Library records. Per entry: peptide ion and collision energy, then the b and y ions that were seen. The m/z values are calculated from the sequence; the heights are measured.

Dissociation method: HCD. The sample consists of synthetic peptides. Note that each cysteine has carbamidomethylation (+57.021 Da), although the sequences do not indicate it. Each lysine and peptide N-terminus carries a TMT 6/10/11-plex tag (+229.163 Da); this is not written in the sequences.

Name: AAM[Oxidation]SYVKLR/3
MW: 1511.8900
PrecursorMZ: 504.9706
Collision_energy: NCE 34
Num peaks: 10
175.119 999 y1
301.207 250 b1
372.244 250 b2
454.300 749 y5²⁺
497.816 375 y6²⁺
519.280 125 b3
606.312 250 b4
606.852 125 y8²⁺
613.354 500 b7²⁺
669.896 250 b8²⁺

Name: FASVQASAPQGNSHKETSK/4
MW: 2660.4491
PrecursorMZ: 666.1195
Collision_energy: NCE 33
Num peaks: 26
376.276 141 y1
377.239 141 b1
448.276 228 b2
463.308 130 y2
482.609 43 y9³⁺
525.832 163 y5²⁺
535.308 999 b3
557.646 206 y11³⁺
564.355 174 y3
594.361 163 y6²⁺
634.376 739 b4
637.877 141 y7²⁺
693.398 195 y4
694.899 109 y8²⁺
723.409 434 y9²⁺
762.435 478 b5
787.439 141 y10²⁺
833.472 228 b6
835.965 684 y11²⁺
871.484 76 y12²⁺
915.000 54 y13²⁺
920.504 239 b7
950.518 54 y14²⁺
991.541 87 b8
1050.656 54 y5
1107.598 33 y17²⁺

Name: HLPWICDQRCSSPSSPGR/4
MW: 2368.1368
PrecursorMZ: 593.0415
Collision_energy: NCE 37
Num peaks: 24
175.119 130 y1
240.660 80 b2²⁺
289.187 180 b3²⁺
300.659 60 y6²⁺
329.193 140 y3
367.229 659 b1
382.226 140 b4²⁺
416.225 90 y4
438.768 60 b5²⁺
480.313 999 b2
503.257 130 y5
545.757 30 y10²⁺
577.366 40 b3
600.310 260 y6
609.786 689 y11²⁺
667.299 150 y12²⁺
687.342 40 y7
747.315 659 y13²⁺
763.445 180 b4
774.374 40 y8
803.857 440 y14²⁺
896.896 150 y15²⁺
934.405 50 y9
945.423 50 y16²⁺

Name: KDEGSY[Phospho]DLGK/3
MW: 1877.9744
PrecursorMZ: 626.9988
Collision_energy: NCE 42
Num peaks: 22
294.218 80 b1²⁺
351.731 999 b2²⁺
376.276 230 y1
416.252 220 b3²⁺
433.297 460 y2
444.763 110 b4²⁺
488.279 100 b5²⁺
546.381 340 y3
587.428 40 b1
609.794 40 b6²⁺
661.408 100 y4
667.307 220 b7²⁺
702.455 90 b2
723.850 10 b8²⁺
752.360 10 b9²⁺
831.498 20 b3
888.519 10 b4
904.438 20 y5
991.470 10 y6
1048.491 20 y7
1292.561 10 y9
1333.608 10 b7

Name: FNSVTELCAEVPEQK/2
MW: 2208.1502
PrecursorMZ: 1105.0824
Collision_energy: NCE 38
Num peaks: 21
376.276 270 y1
377.239 180 b1
491.282 180 b2
504.334 250 y2
578.314 300 b3
633.377 50 y3
677.382 250 b4
730.430 999 y4
778.430 170 b5
829.498 130 y5
907.472 300 b6
958.541 50 y6
1020.556 150 b7
1029.578 50 y7
1180.587 90 b8
1189.608 50 y8
1251.624 60 b9
1302.693 20 y9
1380.667 130 b10
1479.735 40 b11
1532.783 10 y11